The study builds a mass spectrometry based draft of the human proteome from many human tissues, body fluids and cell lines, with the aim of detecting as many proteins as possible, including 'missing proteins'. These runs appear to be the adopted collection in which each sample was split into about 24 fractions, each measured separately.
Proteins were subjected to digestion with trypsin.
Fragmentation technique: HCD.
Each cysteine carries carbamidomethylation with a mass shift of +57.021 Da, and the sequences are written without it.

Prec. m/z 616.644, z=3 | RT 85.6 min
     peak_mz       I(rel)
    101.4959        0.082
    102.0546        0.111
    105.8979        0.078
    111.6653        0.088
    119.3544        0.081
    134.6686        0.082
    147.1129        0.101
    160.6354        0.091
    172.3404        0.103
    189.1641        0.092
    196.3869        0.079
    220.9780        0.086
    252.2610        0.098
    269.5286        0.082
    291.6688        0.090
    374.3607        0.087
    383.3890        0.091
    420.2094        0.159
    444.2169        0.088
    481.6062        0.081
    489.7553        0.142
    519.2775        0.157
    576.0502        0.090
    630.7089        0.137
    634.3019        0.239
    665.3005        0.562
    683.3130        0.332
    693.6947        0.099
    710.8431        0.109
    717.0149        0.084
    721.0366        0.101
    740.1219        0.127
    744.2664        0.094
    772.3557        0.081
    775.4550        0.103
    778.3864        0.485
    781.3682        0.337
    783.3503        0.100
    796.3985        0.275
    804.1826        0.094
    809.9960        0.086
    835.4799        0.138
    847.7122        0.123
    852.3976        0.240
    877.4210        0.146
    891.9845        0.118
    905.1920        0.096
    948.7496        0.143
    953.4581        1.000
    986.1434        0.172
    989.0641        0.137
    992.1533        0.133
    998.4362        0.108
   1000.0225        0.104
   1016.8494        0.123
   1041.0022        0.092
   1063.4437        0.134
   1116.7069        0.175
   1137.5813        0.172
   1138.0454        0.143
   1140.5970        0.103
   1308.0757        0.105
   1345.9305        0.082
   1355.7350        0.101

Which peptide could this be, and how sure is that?
[Acetyl]-HFLENLVTAFDVGSEK (0.99)

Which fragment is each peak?
y9+ (953.4581), b5-H2O+ (665.3005), b6-H2O+ (778.3864), y7+ (781.3682), b5+ (683.3130), b6+ (796.3985), y6+ (634.3019), y4+ (420.2094), y5+ (519.2775), b8-H2O++ (489.7553), E immonium (102.0546), y1+ (147.1129)

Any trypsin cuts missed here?
No missed cleavages.